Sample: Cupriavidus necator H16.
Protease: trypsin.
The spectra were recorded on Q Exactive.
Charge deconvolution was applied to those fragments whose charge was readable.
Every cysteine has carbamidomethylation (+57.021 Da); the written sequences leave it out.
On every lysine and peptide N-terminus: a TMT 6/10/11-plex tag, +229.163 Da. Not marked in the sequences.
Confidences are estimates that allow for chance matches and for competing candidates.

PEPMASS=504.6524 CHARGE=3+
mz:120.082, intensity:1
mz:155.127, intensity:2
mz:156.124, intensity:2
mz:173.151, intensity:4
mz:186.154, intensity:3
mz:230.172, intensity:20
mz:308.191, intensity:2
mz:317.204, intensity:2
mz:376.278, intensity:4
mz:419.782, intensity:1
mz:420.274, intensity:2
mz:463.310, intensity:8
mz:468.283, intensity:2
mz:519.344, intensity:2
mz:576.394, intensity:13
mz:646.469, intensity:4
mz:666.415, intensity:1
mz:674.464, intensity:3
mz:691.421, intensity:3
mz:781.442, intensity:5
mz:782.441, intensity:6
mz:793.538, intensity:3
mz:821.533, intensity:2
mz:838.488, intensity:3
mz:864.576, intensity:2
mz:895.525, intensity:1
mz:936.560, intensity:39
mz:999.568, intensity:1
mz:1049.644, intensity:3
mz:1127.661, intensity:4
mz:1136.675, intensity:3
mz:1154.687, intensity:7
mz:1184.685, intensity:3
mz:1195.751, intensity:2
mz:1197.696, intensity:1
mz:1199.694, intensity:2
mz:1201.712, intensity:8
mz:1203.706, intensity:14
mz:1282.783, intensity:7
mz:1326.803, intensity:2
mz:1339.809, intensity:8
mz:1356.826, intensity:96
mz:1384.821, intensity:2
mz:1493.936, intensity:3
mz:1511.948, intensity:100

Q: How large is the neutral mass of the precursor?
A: Result 1510.935 Da; calc: (m/z − 1.00728) × 3.

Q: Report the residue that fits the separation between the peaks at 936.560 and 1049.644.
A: The two peaks differ by 113.084; this matches leucine or isoleucine (L/I), residue mass 113.084.

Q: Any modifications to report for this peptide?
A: No reportable modification.

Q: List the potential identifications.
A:
- SKFDISK [99%]

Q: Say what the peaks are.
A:
- precursor, 1511.948
- b4, 936.560
- tag ion, 230.172
- y3, 576.394
- y2, 463.310
- y1, 376.278
- a2, 646.469
- y5, 838.488
- a3, 793.538
- y4, 691.421
- b5, 1049.644
- b2, 674.464
- b6, 1136.675
- y6, 1195.751
- b1, 317.204
- b3, 821.533
- imm. F, 120.082

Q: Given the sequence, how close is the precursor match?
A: +1.7 ppm, based on a calculated m/z of 504.6515.

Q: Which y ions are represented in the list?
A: y1, y2, y3, y4, y5 and y6.